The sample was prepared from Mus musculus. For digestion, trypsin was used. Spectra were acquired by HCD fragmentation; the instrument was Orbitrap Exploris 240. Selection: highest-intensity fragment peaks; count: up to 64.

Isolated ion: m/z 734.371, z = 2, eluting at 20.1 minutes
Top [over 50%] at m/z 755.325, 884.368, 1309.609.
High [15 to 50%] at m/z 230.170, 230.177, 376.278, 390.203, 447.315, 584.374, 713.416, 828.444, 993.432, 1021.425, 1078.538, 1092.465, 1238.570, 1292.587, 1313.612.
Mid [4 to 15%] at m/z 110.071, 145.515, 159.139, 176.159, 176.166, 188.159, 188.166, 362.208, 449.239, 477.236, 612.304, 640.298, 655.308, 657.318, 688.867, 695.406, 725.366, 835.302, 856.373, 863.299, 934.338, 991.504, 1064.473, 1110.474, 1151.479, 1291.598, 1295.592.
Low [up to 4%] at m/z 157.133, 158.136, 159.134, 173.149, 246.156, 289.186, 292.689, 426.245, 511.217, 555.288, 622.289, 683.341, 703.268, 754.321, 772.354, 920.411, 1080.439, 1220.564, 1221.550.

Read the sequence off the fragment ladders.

Precursor at m/z 734.371 and 2+, hence neutral mass 1466.727 Da.

The y series goes from the C-terminus, and its starting value is water plus a proton (19.018):
y1 376.278: +357.260 = K(+229.16)
y2 447.315: +71.037 = A
y3 584.374: +137.059 = H
y4 713.416: +129.042 = E
y5 828.444: +115.028 = D
y6 991.504: +163.060 = Y
y7 1078.538: +87.034 = S
Last y -> MH+ (whole peptide): 389.20 = C(+57.02) with the terminal +229.16

Series: b; read from: N-terminus; start: a proton (1.007):
b1 390.203: +389.196 = C(+57.02) with the terminal +229.16
b2 477.236: +87.033 = S
b3 640.298: +163.062 = Y
b4 755.325: +115.027 = D
b5 884.368: +129.043 = E
b6 1021.425: +137.057 = H
b7 1092.465: +71.040 = A
(MH+ - H2O) less the final b ion: 357.26 = K(+229.16)

Match = (+229.16)-C(+57.02)SYDEHAK(+229.16), mass (calc.) = 1466.723 Da.

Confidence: near certain
Peak assignments:
- 376.278: y1
- 447.315: y2
- 584.374: y3
- 713.416: y4
- 828.444: y5
- 991.504: y6
- 1078.538: y7
- 390.203: b1
- 477.236: b2
- 640.298: b3
- 755.325: b4
- 884.368: b5
- 1021.425: b6
- 511.217: b6²⁺
- 1092.465: b7
- 695.406: y4-H2O
- 622.289: b3-H2O
- 362.208: a1
- 449.239: a2
- 612.304: a3
- 856.373: a5
- 993.432: a6
- 1064.473: a7
- 725.366: precursor-H2O²⁺
- 110.071: H immonium
- 230.170: cleaved tag